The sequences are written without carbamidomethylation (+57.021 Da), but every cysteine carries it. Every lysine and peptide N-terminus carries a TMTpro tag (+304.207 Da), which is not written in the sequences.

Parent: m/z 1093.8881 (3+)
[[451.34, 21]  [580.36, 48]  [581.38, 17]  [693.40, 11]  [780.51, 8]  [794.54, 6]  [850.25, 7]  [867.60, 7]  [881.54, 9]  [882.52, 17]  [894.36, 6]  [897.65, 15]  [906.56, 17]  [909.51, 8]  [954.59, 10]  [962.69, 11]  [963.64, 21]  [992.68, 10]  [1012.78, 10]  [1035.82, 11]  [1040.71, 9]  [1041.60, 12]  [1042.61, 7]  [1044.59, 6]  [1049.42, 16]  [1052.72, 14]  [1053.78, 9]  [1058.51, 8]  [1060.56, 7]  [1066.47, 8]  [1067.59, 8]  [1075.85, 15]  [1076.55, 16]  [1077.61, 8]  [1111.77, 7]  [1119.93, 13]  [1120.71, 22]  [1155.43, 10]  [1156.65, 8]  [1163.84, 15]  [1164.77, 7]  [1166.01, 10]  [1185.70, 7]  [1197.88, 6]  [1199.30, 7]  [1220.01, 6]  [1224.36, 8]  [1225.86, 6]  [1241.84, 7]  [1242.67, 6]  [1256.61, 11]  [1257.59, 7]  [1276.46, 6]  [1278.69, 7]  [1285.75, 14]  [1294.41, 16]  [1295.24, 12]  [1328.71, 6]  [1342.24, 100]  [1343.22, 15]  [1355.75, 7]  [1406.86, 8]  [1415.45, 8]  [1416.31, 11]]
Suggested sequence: N(deam)FAMIGLGCGEGGEIIVTDMDTIEK, probability 80%
Peak identities: 451.34 y1; 580.36 y2; 693.40 y3; 794.54 y4; 909.51 y5; 1040.71 y6; 1256.61 y8; 1355.75 y9; 882.52 b5; 1052.72 b7; 906.56 b15^2; 1012.78 b17^2; 1120.71 b19^2; 1294.41 b22^2; 1415.45 b24^2; 897.65 b15-H2O^2; 1111.77 b19-H2O^2; 581.38 y2 isotope; 1053.78 b7 isotope; 1257.59 y8 isotope

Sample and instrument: Sample source (organism): Homo sapiens. Sample details: material: retina (macular punch inferior to fovea); mixed in multiplex: post-mortem interval 12 h and 18 h, 7 donors; fraction: high pH fraction 27% acetonitrile. Proteolytic enzyme: trypsin. Run on Orbitrap Eclipse, fragmented with CID. The fragment scans are low resolution (about ±0.5 m/z).